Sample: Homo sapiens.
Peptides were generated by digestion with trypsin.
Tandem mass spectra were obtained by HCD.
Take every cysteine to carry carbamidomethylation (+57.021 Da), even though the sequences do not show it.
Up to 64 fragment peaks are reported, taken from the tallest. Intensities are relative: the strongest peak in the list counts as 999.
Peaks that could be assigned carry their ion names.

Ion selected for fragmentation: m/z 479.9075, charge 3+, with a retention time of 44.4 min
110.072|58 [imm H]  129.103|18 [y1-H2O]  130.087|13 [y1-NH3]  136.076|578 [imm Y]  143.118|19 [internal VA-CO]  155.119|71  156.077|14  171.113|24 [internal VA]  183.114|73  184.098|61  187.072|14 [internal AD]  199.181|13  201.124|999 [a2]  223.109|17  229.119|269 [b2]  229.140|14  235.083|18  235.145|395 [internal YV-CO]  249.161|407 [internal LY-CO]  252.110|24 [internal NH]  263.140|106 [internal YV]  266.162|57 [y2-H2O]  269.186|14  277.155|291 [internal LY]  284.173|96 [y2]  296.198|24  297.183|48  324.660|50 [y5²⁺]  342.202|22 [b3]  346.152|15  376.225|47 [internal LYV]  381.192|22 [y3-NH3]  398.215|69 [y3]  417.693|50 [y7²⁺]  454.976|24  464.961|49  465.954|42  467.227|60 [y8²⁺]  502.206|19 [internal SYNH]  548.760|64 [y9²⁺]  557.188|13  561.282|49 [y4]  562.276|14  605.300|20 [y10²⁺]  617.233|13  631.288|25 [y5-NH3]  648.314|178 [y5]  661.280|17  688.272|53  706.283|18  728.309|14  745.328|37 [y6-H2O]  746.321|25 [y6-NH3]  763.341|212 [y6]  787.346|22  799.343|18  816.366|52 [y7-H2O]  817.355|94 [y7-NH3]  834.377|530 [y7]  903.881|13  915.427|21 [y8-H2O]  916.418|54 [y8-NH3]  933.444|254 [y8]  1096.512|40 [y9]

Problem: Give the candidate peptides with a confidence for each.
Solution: N[Deamidated]LLYVADSYNHK (high)

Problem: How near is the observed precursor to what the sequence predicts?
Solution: The error is +4.9 ppm relative to the theoretical m/z of 479.9051.